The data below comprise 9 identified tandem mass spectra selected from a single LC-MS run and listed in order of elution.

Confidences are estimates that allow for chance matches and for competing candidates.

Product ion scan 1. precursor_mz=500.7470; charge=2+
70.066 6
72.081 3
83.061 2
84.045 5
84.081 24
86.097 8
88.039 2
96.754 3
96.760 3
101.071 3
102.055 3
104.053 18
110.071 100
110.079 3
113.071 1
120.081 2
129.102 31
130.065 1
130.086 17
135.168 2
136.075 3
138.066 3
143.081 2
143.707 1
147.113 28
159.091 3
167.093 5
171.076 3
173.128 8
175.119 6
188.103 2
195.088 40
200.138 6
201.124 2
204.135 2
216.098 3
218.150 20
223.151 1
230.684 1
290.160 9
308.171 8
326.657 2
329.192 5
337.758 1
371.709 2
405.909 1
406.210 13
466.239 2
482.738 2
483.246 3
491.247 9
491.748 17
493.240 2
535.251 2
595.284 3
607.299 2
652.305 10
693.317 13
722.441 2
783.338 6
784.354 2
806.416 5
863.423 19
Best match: HGISAEGMAK, 0.99
Observed mass: 999.479 Da
Ion assignments:
  84.045 imm. E-H2O
  84.081 imm. K-NH3
  86.097 imm. L/I
  102.055 imm. E
  104.053 imm. M
  110.071 imm. H
  129.102 y(1)-H2O
  130.086 y(1)-NH3
  147.113 y(1)
  167.093 a(2)
  195.088 b(2)
  200.138 y(2)-H2O
  201.124 y(2)-NH3
  218.150 y(2)
  290.160 b(3)-H2O
  308.171 b(3)
  326.657 b(7)^2
  406.210 y(4)
  466.239 b(5)
  491.748 parent-H2O^2
  535.251 y(5)
  595.284 b(6)
  652.305 b(7)
  693.317 y(7)
  783.338 b(8)
  806.416 y(8)
  863.423 y(9)

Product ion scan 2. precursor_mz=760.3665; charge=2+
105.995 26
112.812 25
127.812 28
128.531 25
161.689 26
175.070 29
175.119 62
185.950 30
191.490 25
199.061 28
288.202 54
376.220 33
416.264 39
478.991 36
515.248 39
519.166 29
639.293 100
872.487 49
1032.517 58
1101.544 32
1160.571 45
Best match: SSGQQC[Carbamidomethyl]LSQQLQR, 0.99
Observed mass: 1518.718 Da
Ion assignments:
  175.070 b(2)
  175.119 y(1)
  416.264 y(3)
  872.487 y(7)
  1032.517 y(8)
  1160.571 y(9)

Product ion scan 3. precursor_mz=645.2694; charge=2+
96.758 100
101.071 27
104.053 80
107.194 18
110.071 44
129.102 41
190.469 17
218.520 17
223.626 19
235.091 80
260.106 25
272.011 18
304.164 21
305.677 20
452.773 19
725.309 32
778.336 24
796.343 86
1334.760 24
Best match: HTEEEVAMQTD, 0.90
Observed mass: 1288.524 Da
Ion assignments:
  101.071 imm. Q
  104.053 imm. M
  110.071 imm. H
  235.091 y(2)
  260.106 internal MQ
  725.309 b(6)
  778.336 b(7)-H2O
  796.343 b(7)

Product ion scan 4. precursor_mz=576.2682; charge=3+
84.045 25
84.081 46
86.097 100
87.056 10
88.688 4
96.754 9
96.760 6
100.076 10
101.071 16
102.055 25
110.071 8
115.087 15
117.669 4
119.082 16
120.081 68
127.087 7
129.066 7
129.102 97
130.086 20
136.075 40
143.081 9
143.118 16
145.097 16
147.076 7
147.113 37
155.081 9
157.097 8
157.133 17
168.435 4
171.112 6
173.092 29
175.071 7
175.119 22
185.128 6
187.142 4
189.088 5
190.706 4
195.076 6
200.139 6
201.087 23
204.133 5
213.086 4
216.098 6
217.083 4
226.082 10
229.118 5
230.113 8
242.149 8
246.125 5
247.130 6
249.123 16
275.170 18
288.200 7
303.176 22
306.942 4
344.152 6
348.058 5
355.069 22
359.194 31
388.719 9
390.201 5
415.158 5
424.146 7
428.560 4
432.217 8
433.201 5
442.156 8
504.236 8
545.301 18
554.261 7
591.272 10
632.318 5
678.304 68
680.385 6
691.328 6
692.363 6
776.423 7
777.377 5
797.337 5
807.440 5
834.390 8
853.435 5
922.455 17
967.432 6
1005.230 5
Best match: ATNGVEFSSGVSSNDAGK, 0.99
Observed mass: 1725.783 Da
Ion assignments:
  84.045 imm. E-H2O
  84.081 imm. K-NH3
  87.056 imm. N
  102.055 imm. E
  120.081 imm. F
  129.102 y(1)-H2O
  130.086 y(1)-NH3
  145.097 a(2)
  147.113 y(1)
  155.081 b(2)-H2O
  173.092 b(2)
  204.133 y(2)
  275.170 y(3)
  344.152 b(4)
  390.201 y(4)
  504.236 y(5)
  554.261 b(6)-H2O
  591.272 y(6)
  678.304 y(7)
  777.377 y(8)
  834.390 y(9)

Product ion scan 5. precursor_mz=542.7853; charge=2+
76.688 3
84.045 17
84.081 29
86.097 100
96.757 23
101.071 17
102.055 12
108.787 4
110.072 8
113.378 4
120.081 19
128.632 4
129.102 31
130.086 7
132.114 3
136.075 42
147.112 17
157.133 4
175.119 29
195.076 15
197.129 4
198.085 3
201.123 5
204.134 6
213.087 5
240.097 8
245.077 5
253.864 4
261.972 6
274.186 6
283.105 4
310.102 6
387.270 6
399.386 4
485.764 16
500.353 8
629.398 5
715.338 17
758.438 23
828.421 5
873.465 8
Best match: NPDEELLVR, 0.99
Observed mass: 1083.556 Da
Ion assignments:
  84.045 imm. E-H2O
  86.097 imm. L/I
  102.055 imm. E
  175.119 y(1)
  195.076 b(2)-NH3
  213.087 internal PD
  245.077 internal DE
  274.186 y(2)
  310.102 b(3)-NH3
  387.270 y(3)
  485.764 y(8)^2
  500.353 y(4)
  629.398 y(5)
  758.438 y(6)
  873.465 y(7)

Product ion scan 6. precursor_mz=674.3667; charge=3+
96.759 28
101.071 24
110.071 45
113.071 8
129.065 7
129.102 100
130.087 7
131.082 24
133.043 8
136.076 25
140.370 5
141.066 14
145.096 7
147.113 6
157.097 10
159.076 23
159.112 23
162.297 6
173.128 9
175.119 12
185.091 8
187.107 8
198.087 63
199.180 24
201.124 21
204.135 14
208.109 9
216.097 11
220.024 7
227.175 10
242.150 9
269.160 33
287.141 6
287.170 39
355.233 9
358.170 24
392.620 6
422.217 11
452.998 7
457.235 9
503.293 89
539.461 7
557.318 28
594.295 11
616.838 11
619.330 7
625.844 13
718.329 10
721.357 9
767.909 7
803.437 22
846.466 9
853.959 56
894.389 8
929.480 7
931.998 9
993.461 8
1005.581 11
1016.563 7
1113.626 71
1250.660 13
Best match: GTGVTANAVHPGLVQTETLR, 0.99
Observed mass: 2020.078 Da
Ion assignments:
  101.071 imm. Q
  110.071 imm. H
  131.082 a(2)
  141.066 b(2)-H2O
  159.076 b(2)
  175.119 y(1)
  198.087 b(3)-H2O
  216.097 b(3)
  358.170 internal TANA
  557.318 y(10)^2
  616.838 y(11)-H2O^2
  619.330 y(5)
  625.844 y(11)^2
  767.909 y(14)^2
  803.437 y(15)^2
  846.466 y(7)
  853.959 y(16)^2
  931.998 y(18)^2
  1016.563 y(9)
  1113.626 y(10)
  1250.660 y(11)

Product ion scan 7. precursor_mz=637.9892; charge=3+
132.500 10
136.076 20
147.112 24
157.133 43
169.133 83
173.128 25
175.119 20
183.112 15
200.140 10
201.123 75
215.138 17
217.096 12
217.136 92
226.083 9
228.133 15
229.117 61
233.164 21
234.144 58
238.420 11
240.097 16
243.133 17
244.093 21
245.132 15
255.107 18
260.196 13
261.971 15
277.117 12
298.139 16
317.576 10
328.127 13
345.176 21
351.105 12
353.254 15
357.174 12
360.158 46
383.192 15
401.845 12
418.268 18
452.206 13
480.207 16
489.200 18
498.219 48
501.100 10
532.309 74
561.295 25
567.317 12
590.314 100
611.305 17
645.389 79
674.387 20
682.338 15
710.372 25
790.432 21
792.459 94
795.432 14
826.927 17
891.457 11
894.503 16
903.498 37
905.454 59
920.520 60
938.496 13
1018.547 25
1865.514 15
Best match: IMDIENFEQFLNGTIK, 0.99
Observed mass: 1910.946 Da
Ion assignments:
  147.112 y(1)
  200.140 internal LN-CO
  201.123 y(4)-NH3^2
  215.138 internal TI
  217.136 a(2)
  226.083 internal EN-H2O
  228.133 internal LN
  229.117 internal DI
  243.133 internal IE
  244.093 internal EN
  245.132 b(2)
  260.196 y(2)
  277.117 internal FE
  357.174 internal IEN
  360.158 b(3)
  418.268 y(4)
  489.200 internal MDIE
  532.309 y(5)
  645.389 y(6)
  792.459 y(7)
  903.498 y(8)-NH3
  920.520 y(8)

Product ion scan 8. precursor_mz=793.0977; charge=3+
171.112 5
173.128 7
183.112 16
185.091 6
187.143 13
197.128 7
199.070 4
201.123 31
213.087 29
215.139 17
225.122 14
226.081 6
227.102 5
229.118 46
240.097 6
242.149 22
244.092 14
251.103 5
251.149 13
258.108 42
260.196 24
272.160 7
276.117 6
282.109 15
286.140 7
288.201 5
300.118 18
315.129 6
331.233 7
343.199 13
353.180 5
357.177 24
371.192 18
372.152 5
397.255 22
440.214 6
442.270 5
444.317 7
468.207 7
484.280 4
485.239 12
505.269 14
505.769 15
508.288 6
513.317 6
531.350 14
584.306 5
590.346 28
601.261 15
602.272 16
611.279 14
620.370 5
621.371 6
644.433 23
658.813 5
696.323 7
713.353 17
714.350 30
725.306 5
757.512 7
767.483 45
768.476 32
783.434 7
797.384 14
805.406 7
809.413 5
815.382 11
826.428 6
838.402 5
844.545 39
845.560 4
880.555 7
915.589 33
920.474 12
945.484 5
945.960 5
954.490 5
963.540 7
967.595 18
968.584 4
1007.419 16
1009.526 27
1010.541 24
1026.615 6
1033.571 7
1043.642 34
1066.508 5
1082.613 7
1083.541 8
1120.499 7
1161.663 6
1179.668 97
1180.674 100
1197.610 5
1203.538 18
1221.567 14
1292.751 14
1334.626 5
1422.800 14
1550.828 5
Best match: SSTMPKEDMITLQASLLSLALK, 0.99
Observed mass: 2376.271 Da
Ion assignments:
  258.108 b(3)-H2O
  260.196 y(2)
  272.160 internal ASL
  276.117 b(3)
  331.233 y(3)
  343.199 internal TLQ
  444.317 y(4)
  513.317 y(10)-H2O^2
  531.350 y(5)
  601.261 internal PKEDM
  602.272 b(11)-H2O^2
  611.279 b(11)^2
  644.433 y(6)
  658.813 b(12)-H2O^2
  714.350 internal PKEDMI
  757.512 y(7)
  844.545 y(8)
  915.589 y(9)
  1007.419 b(9)
  1026.615 y(10)-NH3
  1043.642 y(10)
  1120.499 b(10)
  1203.538 b(11)-H2O
  1221.567 b(11)
  1334.626 b(12)

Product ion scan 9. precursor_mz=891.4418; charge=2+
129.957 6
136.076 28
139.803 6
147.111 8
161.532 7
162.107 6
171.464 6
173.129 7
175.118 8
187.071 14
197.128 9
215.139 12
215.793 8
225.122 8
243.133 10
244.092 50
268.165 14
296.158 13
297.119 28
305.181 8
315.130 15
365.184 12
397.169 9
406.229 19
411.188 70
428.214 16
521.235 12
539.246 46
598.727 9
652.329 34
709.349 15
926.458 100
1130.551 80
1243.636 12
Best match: [Gln->pyro-Glu]-QLADQLGFPFFETSAK, 0.99
Observed mass: 1780.869 Da
Ion assignments:
  147.111 y(1)
  187.071 internal AD
  197.128 a(2)
  225.122 b(2)
  244.092 internal DQ
  268.165 a(3)
  296.158 b(3)
  305.181 y(3)
  315.130 internal ADQ
  406.229 y(4)
  411.188 b(4)
  428.214 internal LADQ
  521.235 b(5)-H2O
  539.246 b(5)
  652.329 b(6)
  709.349 b(7)
  926.458 y(8)
  1130.551 y(10)
  1243.636 y(11)

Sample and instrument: The sample was obtained from Trichoplax sp. H2. Sample details: material: whole animals. Proteolysis: trypsin. Recorded with HCD fragmentation (instrument: Q Exactive).